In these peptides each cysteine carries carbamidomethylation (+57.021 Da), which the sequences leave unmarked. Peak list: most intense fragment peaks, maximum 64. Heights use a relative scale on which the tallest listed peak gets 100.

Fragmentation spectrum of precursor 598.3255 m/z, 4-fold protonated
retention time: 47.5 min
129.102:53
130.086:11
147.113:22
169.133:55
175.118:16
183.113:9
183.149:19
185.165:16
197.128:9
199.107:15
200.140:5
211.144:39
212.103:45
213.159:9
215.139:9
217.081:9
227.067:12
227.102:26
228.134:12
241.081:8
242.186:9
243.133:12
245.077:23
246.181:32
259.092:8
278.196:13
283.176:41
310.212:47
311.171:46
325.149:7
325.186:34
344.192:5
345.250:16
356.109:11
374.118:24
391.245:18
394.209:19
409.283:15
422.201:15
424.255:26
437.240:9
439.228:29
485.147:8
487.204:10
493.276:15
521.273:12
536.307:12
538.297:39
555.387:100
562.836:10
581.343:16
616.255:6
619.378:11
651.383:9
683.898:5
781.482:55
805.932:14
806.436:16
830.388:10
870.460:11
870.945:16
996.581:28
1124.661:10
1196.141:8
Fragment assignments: 555.387: y5, 169.133: internal PV-CO, 781.482: y7, 129.102: y1-H2O, 310.212: internal PLV, 311.171: b4, 212.103: b3, 283.176: a4, 211.144: internal PL, 538.297: b6, 325.186: internal PVQ, 246.181: y2, 439.228: b5, 996.581: y9, 227.102: internal PE, 424.255: internal PVQV, 374.118: internal EDE, 245.077: internal ED, 147.113: y1, 183.149: internal PL-CO, 391.245: y7^2, 345.250: y3, 806.436: y14^2+i, 185.165: internal VL-CO, 409.283: internal PLVV, 199.107: internal PE-CO, 422.201: b5-NH3, 805.932: y14^2, 278.196: y5^2, 228.134: internal VQ, 243.133: internal LE, 536.307: internal PEPLV, 227.067: internal ED-H2O, 521.273: b6-NH3, 356.109: internal EDE-H2O, 619.378: y11^2, 870.460: y15^2, 130.086: y1-NH3, 562.836: y10^2, 487.204: internal LEDE, 1124.661: y10, 197.128: internal PV, 215.139: internal LE-CO, 437.240: internal PEPL, 217.081: internal ED-CO, 651.383: b7, 242.186: internal LK, 213.159: internal VL, 241.081: internal EE-H2O, 259.092: internal EE, 200.140: internal VQ-CO, 683.898: y12^2, 344.192: internal KSQ
Peptide call: GGPVQVLEDEELKSQPEPLVVK
Posterior probability: 0.99
Matched intensity: 90%
Backbone bonds with an ion: 15 of 21

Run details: In terms of species, the sample is from Homo sapiens. Digestion of the proteins employed trypsin. Fragmentation used: HCD.